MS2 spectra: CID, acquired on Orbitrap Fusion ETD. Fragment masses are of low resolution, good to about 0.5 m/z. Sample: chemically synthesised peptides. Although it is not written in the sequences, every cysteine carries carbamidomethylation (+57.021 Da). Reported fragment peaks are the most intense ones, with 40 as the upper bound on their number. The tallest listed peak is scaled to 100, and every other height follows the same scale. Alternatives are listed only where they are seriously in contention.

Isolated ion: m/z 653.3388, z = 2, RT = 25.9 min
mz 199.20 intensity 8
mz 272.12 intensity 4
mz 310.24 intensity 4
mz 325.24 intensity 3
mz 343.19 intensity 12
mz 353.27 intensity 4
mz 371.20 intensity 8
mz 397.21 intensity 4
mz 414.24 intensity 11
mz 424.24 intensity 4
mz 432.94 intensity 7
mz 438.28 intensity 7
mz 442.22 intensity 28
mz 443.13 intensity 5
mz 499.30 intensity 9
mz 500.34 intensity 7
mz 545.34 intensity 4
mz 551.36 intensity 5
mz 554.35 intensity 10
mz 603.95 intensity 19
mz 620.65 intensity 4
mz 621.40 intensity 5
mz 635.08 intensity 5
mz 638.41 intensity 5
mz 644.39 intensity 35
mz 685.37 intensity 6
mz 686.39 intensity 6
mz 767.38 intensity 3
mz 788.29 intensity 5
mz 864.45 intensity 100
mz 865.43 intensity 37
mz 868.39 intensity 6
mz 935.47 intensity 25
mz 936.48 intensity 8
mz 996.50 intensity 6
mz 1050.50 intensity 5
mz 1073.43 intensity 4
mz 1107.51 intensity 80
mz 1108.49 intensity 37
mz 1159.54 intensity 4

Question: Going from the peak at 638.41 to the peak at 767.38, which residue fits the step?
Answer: The peaks are 128.97 apart, matching glutamate (E) with residue mass 129.04.

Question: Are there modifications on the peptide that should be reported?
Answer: None.

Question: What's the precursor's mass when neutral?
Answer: 1304.663 Da. Working: subtract the proton mass 1.00728 from the m/z, then multiply by 2.

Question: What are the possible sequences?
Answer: VVGDAPESIQYK 99%

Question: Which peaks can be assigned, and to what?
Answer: b2 = 199.20 | y2 = 310.24 | a4 = 343.19 | b4-H2O = 353.27 | b4 = 371.20 | a5 = 414.24 | b5-H2O = 424.24 | y7++ = 432.94 | y3 = 438.28 | b5 = 442.22 | b5 13C = 443.13 | y10-H2O++ = 545.34 | y4 = 551.36 | y10++ = 554.35 | y11++ = 603.95 | y5-NH3 = 621.40 | y5 = 638.41 | precursor-H2O++ = 644.39 | y6 = 767.38 | y7 = 864.45 | y7 13C = 865.43 | b9 = 868.39 | y8 = 935.47 | y8 13C = 936.48 | b10 = 996.50 | y9 = 1050.50 | y10 = 1107.51 | y10 13C = 1108.49 | b11 = 1159.54

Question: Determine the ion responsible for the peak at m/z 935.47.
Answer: You are looking at y8 at m/z 935.47, which corresponds to the last 8 residues (APESIQYK), charge 1+.

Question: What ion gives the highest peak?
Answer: The ion y7 accounts for m/z 864.45: the last 7 residues (PESIQYK), charge 1+.